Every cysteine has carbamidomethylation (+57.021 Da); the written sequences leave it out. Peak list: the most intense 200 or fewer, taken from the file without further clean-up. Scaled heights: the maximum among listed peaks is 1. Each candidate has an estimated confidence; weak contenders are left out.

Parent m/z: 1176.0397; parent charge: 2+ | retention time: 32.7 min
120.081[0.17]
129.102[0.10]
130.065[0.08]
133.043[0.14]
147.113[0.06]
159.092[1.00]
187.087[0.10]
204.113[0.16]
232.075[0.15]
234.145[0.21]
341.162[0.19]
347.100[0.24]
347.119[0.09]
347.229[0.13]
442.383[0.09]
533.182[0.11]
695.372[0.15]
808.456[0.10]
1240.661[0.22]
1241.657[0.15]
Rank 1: ATWCADYNEPTSFLNSFLSK (90%)
Mods: only the fixed ones
Molecular formula: C106H151N25O34S
Calculated monoisotopic mass: 2350.0576 Da
Precursor mass error: +3.1 ppm
Intensity explained: 88%
Bonds covered: 6 of 19
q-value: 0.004
Neutral mass: 2350.065 Da
Explained peaks: imm. F 120.081 | y1-H2O 129.102 | imm. C(cam) 133.043 | y1 147.113 | imm. W 159.092 | int(CA) 232.075 | y2 234.145 | b3-H2O 341.162 | int(CAD) 347.100 | int(WC) 347.119 | y3 347.229 | int(WCAD) 533.182 | y6 695.372 | y7 808.456 | y11 1240.661 | y11+i 1241.657

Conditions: Proteins were subjected to digestion with trypsin. The spectra were recorded on Q Exactive.